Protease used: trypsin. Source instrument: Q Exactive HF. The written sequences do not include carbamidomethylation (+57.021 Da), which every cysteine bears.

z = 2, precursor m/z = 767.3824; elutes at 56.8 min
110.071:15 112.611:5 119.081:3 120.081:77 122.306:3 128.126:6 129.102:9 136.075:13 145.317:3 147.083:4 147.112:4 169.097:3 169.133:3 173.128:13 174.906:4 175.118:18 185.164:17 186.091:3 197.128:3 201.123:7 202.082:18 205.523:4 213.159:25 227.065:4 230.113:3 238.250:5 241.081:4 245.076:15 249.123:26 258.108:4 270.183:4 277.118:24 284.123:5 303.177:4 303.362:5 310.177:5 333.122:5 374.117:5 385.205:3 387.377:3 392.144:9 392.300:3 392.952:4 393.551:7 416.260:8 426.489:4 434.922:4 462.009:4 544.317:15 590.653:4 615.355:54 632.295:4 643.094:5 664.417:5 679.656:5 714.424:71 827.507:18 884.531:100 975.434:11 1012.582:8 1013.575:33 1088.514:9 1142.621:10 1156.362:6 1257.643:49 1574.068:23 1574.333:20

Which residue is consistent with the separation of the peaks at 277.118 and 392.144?
The residue matching the gap of 115.026 is aspartate (D), residue mass 115.027.

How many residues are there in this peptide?
Residues: 13.

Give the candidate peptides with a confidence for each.
1. FEDEQ(+0.98)GLVAQLQR - very high

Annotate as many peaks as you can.
884.531: y8 | 120.081: imm. F | 714.424: y6 | 615.355: y5 | 1257.643: y11 | 1013.575: y9 | 249.123: a2 | 213.159: int LV | 277.118: b2 | 827.507: y7 | 175.118: y1 | 185.164: int LV-CO | 245.076: int ED | 544.317: y4 | 1142.621: y10 | 392.144: b3 | 416.260: y3 | 374.117: int EDE | 303.177: y2 | 227.065: int ED-H2O | 270.183: int GLV

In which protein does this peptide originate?
Paramyosin (A0A3Q0KIP4), residues 1080 to 1092 (not unique: other genes encoding it, 3).